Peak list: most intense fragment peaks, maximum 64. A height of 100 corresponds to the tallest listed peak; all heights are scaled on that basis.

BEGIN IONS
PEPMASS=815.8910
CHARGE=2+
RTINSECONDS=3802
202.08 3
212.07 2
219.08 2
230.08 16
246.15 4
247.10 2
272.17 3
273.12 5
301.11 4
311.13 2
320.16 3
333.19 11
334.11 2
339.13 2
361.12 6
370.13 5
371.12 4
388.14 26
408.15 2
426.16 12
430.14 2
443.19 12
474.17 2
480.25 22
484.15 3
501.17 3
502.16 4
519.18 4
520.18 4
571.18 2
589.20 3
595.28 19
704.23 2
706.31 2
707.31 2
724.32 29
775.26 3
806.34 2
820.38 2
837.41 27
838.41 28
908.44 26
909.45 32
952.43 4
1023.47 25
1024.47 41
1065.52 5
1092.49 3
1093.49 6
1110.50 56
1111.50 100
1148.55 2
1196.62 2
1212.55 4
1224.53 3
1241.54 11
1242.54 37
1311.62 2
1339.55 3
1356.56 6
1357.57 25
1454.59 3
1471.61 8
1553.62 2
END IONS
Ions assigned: 837.41 is y7; 952.43 is y8; 1065.52 is y9; 1212.55 is y10; 1311.62 is y11; 320.16 is b3; 820.38 is y7-NH3; 1148.55 is y10-CH4SO; 838.41 is y7 iso1
Leading candidate: TAFVM[Oxidation]LDQANDYVK
Certainty: 0.90
Molecular formula: C72H111N17O24S; Monoisotopic mass: 1629.7709 Da; Bond coverage: 5 of 13; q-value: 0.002; Neutral mass: 1629.767 Da

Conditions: Experimental condition: organism: enrichment culture dominated by Candidatus Alkanivorans nitratireducens; material: enrichment culture cells; treatment: butane and nitrate; time: Phase 1 (nitrate reduction); setting: anaerobic bioreactor. Peptides were generated by digestion with trypsin. Precursors were fragmented using HCD; instrument: Q Exactive.